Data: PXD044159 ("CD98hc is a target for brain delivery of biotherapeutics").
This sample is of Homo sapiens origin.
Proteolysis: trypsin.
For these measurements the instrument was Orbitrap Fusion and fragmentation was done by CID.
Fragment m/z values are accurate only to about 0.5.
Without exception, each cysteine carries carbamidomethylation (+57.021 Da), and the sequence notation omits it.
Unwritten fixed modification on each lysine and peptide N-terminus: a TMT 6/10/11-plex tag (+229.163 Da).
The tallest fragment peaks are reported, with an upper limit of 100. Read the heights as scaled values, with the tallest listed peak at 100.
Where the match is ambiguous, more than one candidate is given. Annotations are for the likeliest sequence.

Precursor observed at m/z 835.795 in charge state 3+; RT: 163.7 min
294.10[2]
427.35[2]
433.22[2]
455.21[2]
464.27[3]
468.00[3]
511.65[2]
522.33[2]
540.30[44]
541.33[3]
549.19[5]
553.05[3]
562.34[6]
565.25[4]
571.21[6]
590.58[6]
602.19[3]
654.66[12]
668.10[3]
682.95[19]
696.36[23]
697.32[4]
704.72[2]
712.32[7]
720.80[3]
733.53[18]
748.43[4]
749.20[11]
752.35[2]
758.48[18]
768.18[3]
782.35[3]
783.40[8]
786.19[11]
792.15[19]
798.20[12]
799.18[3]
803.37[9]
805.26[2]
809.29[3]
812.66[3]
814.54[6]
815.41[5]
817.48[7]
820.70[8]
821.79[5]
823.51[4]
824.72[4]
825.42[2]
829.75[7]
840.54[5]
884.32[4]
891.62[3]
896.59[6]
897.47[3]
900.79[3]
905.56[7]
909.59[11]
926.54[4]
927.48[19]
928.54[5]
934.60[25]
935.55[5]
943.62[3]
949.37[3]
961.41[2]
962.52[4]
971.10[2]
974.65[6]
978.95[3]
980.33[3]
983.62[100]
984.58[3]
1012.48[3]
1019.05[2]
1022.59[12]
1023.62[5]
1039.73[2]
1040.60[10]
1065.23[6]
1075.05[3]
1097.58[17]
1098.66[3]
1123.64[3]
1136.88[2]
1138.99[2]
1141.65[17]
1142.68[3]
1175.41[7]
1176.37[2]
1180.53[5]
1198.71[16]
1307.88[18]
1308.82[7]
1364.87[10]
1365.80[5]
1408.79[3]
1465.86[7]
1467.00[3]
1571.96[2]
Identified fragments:
mz,ion
540.30,y5
696.36,y6
934.60,y8
1097.58,y9
1307.88,y11
654.66,y11++
1364.87,y12
682.95,y12++
1465.86,y13
733.53,y13++
971.10,y18++
1065.23,y20++
464.27,b2
565.25,b3
712.32,b4
783.40,b5
840.54,b6
927.48,b7
1040.60,b8
1141.65,b9
1198.71,b10
1408.79,b12
1571.96,b13
905.56,b15++
983.62,b16++
758.48,b19+++
792.15,b20+++
522.33,y5-H2O
909.59,b7-H2O
1022.59,b8-H2O
1123.64,b9-H2O
786.19,b13++ or b20-H2O+++
541.33,y5 iso1
697.32,y6 iso1
928.54,b7 iso1
935.55,y8 iso1
1023.62,b8-H2O iso1
1098.66,y9 iso1
1142.68,b9 iso1
1308.82,y11 iso1
1365.80,y12 iso1
1467.00,y13 iso1
Best candidate: FSTFAGSITGPLYTHRPPITI
How sure: 0.99
Cleavages seen: 16 of 20 | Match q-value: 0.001 | Source protein: Neurofilament medium polypeptide (NEFM, P07197) | Position in protein: 412-432 | Measured neutral mass: 2504.363 Da